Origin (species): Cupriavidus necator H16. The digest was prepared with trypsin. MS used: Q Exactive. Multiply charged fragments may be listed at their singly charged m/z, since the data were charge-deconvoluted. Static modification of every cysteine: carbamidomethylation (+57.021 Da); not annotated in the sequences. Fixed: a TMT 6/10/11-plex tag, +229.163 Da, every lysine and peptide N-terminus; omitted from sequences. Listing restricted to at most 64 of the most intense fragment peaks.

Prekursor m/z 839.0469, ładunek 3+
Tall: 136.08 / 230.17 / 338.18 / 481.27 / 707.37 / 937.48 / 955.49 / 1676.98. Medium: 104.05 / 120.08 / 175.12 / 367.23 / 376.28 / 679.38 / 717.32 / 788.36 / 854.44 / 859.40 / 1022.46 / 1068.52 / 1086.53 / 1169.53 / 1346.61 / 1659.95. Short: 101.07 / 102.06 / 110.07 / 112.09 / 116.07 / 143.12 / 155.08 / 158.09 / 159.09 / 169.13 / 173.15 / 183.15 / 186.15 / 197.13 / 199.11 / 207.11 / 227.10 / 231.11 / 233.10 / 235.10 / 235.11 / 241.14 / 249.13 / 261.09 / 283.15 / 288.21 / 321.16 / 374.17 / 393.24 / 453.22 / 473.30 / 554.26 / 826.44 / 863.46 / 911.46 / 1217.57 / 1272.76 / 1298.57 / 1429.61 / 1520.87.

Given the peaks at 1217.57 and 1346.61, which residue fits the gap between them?
The residue mass of glutamate (E) is 129.04, which matches the gap of 129.04.

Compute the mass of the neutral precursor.
A neutral mass of 2514.119 Da follows from (m/z − 1.00728) × 3.

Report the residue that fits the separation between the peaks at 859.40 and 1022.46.
A residue mass of 163.06, that of tyrosine (Y), matches the observed gap of 163.06.

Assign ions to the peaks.
175.12: y1+ +R
338.18: y2+ +Y
453.22: y3+ +D
554.26: y4+ +T
717.32: y5+ +Y
788.36: y6+ +A
859.40: y7+ +A
1022.46: y8+ +Y
1169.53: y9+ +F
1298.57: y10+ +E
1429.61: y11+ +M
367.23: b1+ +H
481.27: b2+ +N
241.14: b2++
707.37: b4+ +PE
854.44: b5+ +F
955.49: b6+ +T
1086.53: b7+ +M
1217.57: b8+ +M
1346.61: b9+ +E
158.09: y1-NH3+
321.16: y2-NH3+
937.48: b6-H2O+
1068.52: b7-H2O+
679.38: a4+
826.44: a5+
199.11: int. PE-CO
207.11: int. YA-CO
227.10: int. PE
231.11: int. FT-H2O
233.10: int. TM
235.11: int. YA
249.13: int. FT
261.09: int. ME
374.17: int. PEF
102.06: imm(E)
104.05: imm(M)
110.07: imm(H)
112.09: imm(R-NH3)
120.08: imm(F)
136.08: imm(Y)
230.17: cleaved tag

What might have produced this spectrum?
HNPEFTMMEFYAAYTDYR
Match confidence: 99%

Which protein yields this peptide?
Lysine--tRNA ligase (lysS, Q0KCG3), residues 276 to 293.

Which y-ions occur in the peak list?
y1, y2, y3, y4, y5, y6, y7, y8, y9, y10 and y11.

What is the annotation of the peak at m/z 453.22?
Ion: y3+. m/z: 453.22. Corresponds to the last 3 residues (DYR), charge 1+.